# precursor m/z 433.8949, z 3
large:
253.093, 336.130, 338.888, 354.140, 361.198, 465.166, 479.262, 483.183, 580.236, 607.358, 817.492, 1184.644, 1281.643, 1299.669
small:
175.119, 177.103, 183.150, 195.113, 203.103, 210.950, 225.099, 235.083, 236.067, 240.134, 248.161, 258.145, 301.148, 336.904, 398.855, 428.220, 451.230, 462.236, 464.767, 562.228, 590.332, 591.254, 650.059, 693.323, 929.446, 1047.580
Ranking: {"DHTEPIKGFQK": "confident, 99%"}
Molecular formula: C58H90N16O18
Precursor error: +0.7 ppm
Matched intensity: 65%
Bonds covered: 7 of 10
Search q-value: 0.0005
Observed mass: 1298.663 Da
Peak labels: 817.492: y7; 479.262: y4; 253.093: b2; 607.358: y5; 483.183: b4; 1299.669: p; 336.130: b3-H2O; 1184.644: y10; 580.236: b5; 354.140: b3; 693.323: b6; 240.134: y4 2+; 562.228: b5-H2O; 225.099: a2; 258.145: y2-NH3; 1047.580: y9; 428.220: p-NH3 3+; 462.236: y4-NH3; 590.332: y5-NH3; 464.767: y8-H2O 2+; 235.083: b2-H2O

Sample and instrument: Sample source (organism): Carassius carassius. Recorded for this sample: material: brain; extract: phosphopeptides (TiO2 enrichment). Protease used: trypsin. Instrument used: Q Exactive.